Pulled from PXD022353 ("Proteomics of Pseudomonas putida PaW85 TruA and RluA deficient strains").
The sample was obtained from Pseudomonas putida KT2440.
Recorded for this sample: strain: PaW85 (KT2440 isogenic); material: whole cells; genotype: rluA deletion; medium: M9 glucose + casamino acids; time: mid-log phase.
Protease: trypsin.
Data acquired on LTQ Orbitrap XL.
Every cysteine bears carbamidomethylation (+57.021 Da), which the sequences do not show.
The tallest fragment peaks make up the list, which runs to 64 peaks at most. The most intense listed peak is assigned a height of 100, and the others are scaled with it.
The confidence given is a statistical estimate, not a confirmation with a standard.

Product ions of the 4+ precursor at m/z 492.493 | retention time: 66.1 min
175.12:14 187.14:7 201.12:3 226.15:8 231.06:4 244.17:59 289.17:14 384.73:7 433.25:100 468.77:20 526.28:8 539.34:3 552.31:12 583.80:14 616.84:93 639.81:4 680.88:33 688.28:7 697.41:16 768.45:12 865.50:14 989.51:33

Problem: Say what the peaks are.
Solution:
y1 +R: 175.12
y4 +HVK: 539.34
y6 +SA: 697.41
y7 +A: 768.45
y7(2+): 384.73
y8 +P: 865.50
y8(2+): 433.25
y8(3+): 289.17
y9(2+) +A: 468.77
y10(2+) +D: 526.28
y11(2+) +D: 583.80
b2 +LS: 201.12
b6: 688.28
int DD: 231.06

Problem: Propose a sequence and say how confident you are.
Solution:
  LSDNEELDDAPASAHVKR (prob. 0.99)

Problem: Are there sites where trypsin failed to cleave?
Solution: The number of missed sites is 1: after K17.

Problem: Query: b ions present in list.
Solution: b2 and b6.

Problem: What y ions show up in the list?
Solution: y1, y4, y6, y7, y8, y9, y10 and y11.

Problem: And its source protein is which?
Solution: Dyp-type peroxidase family protein (PP_3248, Q88HV5), residues 183 to 200.